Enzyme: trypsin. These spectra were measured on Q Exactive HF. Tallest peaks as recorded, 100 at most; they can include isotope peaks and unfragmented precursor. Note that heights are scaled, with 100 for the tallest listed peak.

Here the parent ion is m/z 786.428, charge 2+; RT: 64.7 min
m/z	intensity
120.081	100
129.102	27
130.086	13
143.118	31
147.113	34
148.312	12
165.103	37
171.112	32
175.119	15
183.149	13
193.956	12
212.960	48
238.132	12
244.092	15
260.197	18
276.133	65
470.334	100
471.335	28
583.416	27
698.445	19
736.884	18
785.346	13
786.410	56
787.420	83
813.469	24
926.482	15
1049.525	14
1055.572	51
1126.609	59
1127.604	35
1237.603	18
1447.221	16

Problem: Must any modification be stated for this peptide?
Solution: Yes, the peptide carries deamidation on N9.

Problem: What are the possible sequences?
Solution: AVFQANQDN(+0.98)LPILK
Estimated probability: 0.99

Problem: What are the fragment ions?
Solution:
- 147.113: y1 +K
- 260.197: y2 +L
- 470.334: y4 +PI
- 583.416: y5 +L
- 698.445: y6 +N(+0.98)
- 813.469: y7 +D
- 1055.572: y9 +NQ
- 1126.609: y10 +A
- 171.112: b2 +AV
- 129.102: y1-H2O
- 130.086: y1-NH3
- 143.118: a2
- 244.092: int. QD
- 276.133: int. FQ
- 120.081: F immonium
- 471.335: y4 isotope
- 1127.604: y10 isotope

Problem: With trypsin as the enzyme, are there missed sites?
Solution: None.

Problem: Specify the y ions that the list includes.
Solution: y1, y2, y4, y5, y6, y7, y9 and y10.

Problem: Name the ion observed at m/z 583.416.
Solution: The ion y5 accounts for m/z 583.416: the last 5 residues (LPILK), charge 1+.

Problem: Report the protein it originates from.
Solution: Sodium/potassium-transporting ATPase subunit alpha-1 (ATP1A1, Q08DA1), residues 429 to 442.